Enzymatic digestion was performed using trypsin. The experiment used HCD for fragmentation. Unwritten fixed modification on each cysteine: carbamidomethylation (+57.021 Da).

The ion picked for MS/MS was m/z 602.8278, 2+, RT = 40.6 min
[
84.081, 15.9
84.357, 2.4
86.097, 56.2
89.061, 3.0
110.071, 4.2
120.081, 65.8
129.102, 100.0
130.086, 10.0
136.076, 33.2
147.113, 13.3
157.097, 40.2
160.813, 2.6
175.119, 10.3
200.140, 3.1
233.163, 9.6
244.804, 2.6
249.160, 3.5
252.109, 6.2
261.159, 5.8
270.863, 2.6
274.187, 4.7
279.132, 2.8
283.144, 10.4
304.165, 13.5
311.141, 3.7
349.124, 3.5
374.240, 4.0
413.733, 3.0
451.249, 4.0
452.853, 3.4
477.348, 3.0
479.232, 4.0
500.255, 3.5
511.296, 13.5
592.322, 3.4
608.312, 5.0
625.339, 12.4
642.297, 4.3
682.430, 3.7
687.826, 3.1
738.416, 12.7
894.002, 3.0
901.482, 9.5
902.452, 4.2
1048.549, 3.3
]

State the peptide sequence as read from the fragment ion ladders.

Precursor: m/z 602.8278; charge: 2+; neutral mass: 1203.641 Da.

y series, C-terminal residue first, counted from water plus a proton (19.018):
y1 147.113: +128.095 = K
y3 374.240: +227.127 = a gap, perhaps A + R, or L/I + N, or Q + V
y4 511.296: +137.056 = H
y5 625.339: +114.043 = N
y6 738.416: +113.077 = L/I
y7 901.482: +163.066 = Y
y8 1048.549: +147.067 = F
Spacing between the final y ion and MH+: 156.10 = a gap, perhaps R, or G + V

b series, read from the N-terminus, beginning at a proton (1.007):
b 157.097: +156.090 = a gap, perhaps R, or G + V
b 304.165: +147.068 = F

Sequence with mass gaps: <156.090>FYLNH<227.127>K. Any L could be I.

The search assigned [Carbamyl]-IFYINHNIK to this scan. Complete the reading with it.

[Carbamyl]-I weighs 156.090, for the gap of 156.090.
NI weighs 227.127, for the gap of 227.127.
Its calculated mass is 1203.640 Da, and the precursor gives 1203.641.

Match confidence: very high, 99%
Explained peaks: 129.10 [a1], 120.08 [immonium F], 86.10 [immonium L/I], 157.10 [b1], 136.08 [immonium Y], 84.08 [immonium K-NH3], 304.17 [b2], 511.30 [y4], 147.11 [y1], 738.42 [y6], 625.34 [y5], 130.09 [y1-NH3], 901.48 [y7], 252.11 [internal-NH], 608.31 [y5-NH3], 110.07 [immonium H], 451.25 [y7^2], 374.24 [y3], 479.23 [internal-INHN], 1048.55 [y8]